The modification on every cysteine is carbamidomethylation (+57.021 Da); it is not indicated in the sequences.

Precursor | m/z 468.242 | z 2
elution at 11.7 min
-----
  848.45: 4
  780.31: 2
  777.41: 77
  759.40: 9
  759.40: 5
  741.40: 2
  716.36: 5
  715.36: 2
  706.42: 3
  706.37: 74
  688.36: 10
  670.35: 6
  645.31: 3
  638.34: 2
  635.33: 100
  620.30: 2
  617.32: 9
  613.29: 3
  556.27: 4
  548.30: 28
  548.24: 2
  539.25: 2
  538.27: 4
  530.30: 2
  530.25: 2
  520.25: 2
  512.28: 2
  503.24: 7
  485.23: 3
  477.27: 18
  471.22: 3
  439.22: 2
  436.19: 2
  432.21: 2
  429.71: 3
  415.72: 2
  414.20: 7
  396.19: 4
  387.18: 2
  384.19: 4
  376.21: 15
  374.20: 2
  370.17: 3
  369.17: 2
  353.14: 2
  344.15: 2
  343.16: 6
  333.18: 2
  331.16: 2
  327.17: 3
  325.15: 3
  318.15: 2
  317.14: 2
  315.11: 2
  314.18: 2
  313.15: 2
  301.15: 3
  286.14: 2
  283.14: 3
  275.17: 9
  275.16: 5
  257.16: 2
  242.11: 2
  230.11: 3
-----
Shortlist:
  SAAASATTAGK (confidence 0.99)
Modifications: none; Theoretical neutral mass: 934.4720 Da; Matched intensity: 74%; Backbone bonds with an ion: 8 of 10; Source protein: S-layer protein (rsaA, P35828); Position in protein: 484-494; Species: Caulobacter vibrioides; Measured neutral mass: 934.469 Da; Residues the ladder does not order: A9-K11
Labelled peaks: y7+ 635.33, y9+ 777.41, y8+ 706.37, y6+ 548.30, y5+ 477.27, y4+ 376.21, y8-H2O+ 688.36, y7-H2O+ 617.32, y9-H2O+ 759.40, y3+ 275.17, y10+ 848.45, b5-H2O+ 370.17, b3+ 230.11, b4-H2O+ 283.14, b4+ 301.15, y10-H2O++ 415.72, int ASAT 331.16, y6-H2O+ 530.30

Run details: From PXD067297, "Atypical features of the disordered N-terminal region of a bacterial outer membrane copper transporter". Sample source (organism): Caulobacter vibrioides NA1000. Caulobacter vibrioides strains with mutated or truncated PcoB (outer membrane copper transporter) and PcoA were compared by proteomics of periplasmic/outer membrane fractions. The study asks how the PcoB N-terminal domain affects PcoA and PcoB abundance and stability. Protein digestion was performed with trypsin. Spectra from timsTOF Pro.